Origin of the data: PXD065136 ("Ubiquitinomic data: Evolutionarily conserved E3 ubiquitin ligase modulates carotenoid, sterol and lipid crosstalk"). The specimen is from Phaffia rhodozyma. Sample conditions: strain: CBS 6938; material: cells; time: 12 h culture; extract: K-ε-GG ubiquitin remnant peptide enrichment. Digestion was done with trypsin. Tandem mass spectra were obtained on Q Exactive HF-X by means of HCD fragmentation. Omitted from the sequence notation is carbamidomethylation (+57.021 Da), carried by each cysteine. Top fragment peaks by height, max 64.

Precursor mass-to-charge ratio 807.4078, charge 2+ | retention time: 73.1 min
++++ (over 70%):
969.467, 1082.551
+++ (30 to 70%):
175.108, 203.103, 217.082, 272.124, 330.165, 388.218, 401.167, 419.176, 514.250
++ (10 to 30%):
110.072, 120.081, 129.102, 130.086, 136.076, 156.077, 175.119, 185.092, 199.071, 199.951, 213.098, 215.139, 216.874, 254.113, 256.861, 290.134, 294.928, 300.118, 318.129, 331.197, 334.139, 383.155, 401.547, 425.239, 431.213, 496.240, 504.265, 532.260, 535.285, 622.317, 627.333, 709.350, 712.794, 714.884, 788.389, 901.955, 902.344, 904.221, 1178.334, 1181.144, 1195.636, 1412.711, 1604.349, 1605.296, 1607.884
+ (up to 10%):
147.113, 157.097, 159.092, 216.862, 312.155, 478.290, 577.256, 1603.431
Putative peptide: TTSEILYPSSFGPSK
Certainty: very strong, 99%
Could also be: nothing close
Modified residues: none | Chemical formula: C73H112N16O25 | Theoretical neutral mass: 1612.7985 Da | Mass error: +1.6 ppm | Matched intensity: 70% | Bond coverage: 11 of 14 | Protein: CAF120 (A0A0F7SVV3) | Taxon: Phaffia rhodozyma
Fragment matches: 969.47 y(9) | 1082.55 y(10) | 419.18 b(4) | 401.17 b(4)-H2O | 388.22 y(4) | 330.17 int. SEI | 203.10 b(2) | 217.08 int. SE | 272.12 b(3)-H2O | 175.11 a(2) | 514.25 b(5)-H2O | 1195.64 y(11) | 532.26 b(5) | 535.29 y(5) | 136.08 imm(Y) | 331.20 y(3) | 622.32 y(6) | 120.08 imm(F) | 709.35 y(7) | 185.09 b(2)-H2O | 300.12 int. TSE-H2O | 627.33 b(6)-H2O | 130.09 y(1)-NH3 | 129.10 y(1)-H2O | 788.39 y(8)-H2O | 504.27 a(5) | 318.13 int. TSE | 431.21 int. TSEI | 290.13 b(3) | 199.07 int. SE-H2O | 312.16 int. SEI-H2O | 147.11 y(1)